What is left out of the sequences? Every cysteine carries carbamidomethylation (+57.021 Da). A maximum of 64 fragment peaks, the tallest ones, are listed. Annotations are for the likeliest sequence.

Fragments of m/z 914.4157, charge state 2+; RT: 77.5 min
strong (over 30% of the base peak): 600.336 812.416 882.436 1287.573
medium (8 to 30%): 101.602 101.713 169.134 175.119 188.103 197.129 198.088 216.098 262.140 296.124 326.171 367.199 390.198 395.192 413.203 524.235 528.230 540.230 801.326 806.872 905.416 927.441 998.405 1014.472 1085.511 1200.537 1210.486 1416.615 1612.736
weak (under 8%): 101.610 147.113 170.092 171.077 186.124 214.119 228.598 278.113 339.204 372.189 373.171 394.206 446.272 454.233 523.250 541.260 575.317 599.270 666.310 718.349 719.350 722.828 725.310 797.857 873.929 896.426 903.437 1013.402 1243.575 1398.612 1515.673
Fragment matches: y5 = 600.336 | y7 = 812.416 | y12 = 1287.573 | int(PV-CO) = 169.134 | y15++ = 806.872 | int(PVE) = 326.171 | prec-H2O++ = 905.416 | b4-NH3 = 395.192 | y9 = 1014.472 | y13 = 1416.615 | int(PV) = 197.129 | y10 = 1085.511 | y2 = 262.140 | b3-NH3 = 296.124 | b2 = 216.098 | y11 = 1200.537 | y8 = 927.441 | y15 = 1612.736 | b10-H2O = 998.405 | a2 = 188.103 | int(PVESD) = 528.230 | b2-H2O = 198.088 | b12-H2O = 1210.486 | y3 = 390.198 | b5-NH3 = 524.235 | int(SPVE) = 413.203 | y1 = 147.113 | b5-H2O = 523.250 | int(DPLQ) = 454.233 | y3-H2O = 372.189 | y13-H2O = 1398.612 | int(PVESDA) = 599.270 | b4-H2O = 394.206 | b7-H2O = 725.310 | b5 = 541.260 | y3-NH3 = 373.171 | int(PLQ) = 339.204 | y14 = 1515.673 | int(PDPLQD) = 666.310
Possible identities:
1. QSPVESDASDPDPLQDK (99%)
Modified residues: none | Calculated monoisotopic mass: 1826.8170 Da | Precursor mass error: -0.1 ppm | Intensity explained: 75% | Cleavages seen: 13 of 16 | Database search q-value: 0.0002 | Source protein: Protein FAM210A (FAM210A, Q5ZML6) | Residues: 94-110 | Residues whose order the peaks leave open: Q1-S2, P11-D12, P13-L14

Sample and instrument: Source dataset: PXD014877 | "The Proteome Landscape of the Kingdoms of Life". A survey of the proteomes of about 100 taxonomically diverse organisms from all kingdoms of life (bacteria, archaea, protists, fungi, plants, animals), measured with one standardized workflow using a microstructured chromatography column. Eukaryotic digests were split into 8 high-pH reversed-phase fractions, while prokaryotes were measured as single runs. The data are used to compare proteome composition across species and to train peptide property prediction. Sample details: organism: Gallus gallus; fraction: high-pH fraction 7. Digestion enzyme: trypsin. Which instrument and fragmentation? Q Exactive and HCD.